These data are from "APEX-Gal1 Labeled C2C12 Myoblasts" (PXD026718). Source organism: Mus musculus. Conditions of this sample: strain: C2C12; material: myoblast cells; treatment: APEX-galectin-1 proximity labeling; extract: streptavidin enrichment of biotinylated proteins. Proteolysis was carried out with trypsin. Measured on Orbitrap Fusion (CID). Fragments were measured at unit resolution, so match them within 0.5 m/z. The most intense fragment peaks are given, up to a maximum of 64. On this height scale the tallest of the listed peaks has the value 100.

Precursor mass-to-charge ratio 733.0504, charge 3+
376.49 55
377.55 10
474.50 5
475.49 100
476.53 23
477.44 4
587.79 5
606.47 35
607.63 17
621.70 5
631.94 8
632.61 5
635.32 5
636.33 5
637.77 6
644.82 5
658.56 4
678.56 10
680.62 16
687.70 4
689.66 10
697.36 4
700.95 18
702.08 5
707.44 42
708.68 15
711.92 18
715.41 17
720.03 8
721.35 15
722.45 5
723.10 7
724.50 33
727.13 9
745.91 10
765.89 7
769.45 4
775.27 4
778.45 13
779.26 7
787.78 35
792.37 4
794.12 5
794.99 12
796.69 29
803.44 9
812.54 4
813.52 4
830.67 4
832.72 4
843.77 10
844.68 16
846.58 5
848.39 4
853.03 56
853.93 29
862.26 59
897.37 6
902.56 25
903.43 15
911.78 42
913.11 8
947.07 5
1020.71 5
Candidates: {"VSVPTHPDDVGDASLTMVK(+229.16)": "doubtful, 35%"}
Matched peaks: y1 376.49; y1 iso1 377.55; y2 475.49; y2 iso1 476.53; y3 606.47; y3 iso1 607.63; b14-H2O^2 680.62; b14^2 689.66; y4 707.44; prec-H2O^3 727.13; b15^2 745.91; b16^2 796.69; b17-H2O^2 853.03; b17^2 862.26; b18-H2O^2 902.56; b18^2 911.78